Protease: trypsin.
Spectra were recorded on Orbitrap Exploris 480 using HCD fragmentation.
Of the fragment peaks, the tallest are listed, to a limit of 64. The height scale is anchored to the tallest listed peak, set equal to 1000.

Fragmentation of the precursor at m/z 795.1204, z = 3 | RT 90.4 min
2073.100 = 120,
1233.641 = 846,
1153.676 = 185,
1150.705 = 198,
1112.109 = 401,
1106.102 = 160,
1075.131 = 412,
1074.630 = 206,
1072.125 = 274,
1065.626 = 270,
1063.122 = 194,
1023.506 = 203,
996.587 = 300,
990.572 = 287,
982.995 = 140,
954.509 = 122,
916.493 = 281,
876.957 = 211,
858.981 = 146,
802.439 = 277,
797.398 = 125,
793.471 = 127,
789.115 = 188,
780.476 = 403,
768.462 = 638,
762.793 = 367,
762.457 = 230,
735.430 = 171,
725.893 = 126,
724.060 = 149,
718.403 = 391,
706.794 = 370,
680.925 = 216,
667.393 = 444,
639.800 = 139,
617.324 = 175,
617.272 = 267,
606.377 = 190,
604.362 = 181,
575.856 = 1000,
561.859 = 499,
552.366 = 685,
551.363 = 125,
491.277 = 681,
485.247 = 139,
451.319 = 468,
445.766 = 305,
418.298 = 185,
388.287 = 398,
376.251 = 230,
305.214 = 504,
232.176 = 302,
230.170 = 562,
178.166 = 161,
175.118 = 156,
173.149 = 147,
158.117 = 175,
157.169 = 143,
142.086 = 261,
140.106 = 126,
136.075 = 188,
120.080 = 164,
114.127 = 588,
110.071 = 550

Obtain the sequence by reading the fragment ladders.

The precursor is at m/z 795.1204, its charge is 3+, and its neutral mass is 2382.339 Da.

y ladder as read from the C-terminus, with water plus a proton (19.018) as the base:
y1 451.319: +432.301 = K(+304.21)
y2 552.366: +101.047 = T
y3 667.393: +115.027 = D
y4 780.476: +113.083 = L/I
y5 1023.506: +243.030 = Y(+79.97)
y7 1233.641: +210.135 = a gap that could be L/I + P
How far from the last y ion to MH+? 1149.71 = a gap of unknown composition

From a start of one proton (1.007), the b ions read from the N-terminal end:
b1 376.251: +375.244 = A with the terminal +304.21
b2 491.277: +115.026 = D
b3 604.362: +113.085 = L/I
b4 718.403: +114.041 = N
b5 1150.705: +432.302 = K(+304.21)

Partial sequence: (+304.21)-ADLNK(+304.21)[gap 210.135]Y(+79.97)LDTK(+304.21). L is written for L/I.

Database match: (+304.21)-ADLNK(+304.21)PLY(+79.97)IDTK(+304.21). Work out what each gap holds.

- PL: calculated 210.137, observed 210.135
Whole peptide: calculated 2382.338 Da, measured 2382.339.

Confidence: confident
Ion assignments: 136.075 Imm-Y, 305.214 intact tag, 376.251 b1, 451.319 y1, 491.277 b2, 552.366 y2, 575.856 b5(2+), 604.362 b3, 617.324 y7(2+), 667.393 y3, 680.925 b7(2+), 718.403 b4, 762.457 p-98(3+), 762.793 p-98(3+) iso1, 780.476 y4, 789.115 p-18(3+), 802.439 b8(2+), 858.981 b9(2+), 916.493 b10(2+), 1023.506 y5, 1150.705 b5, 1233.641 y7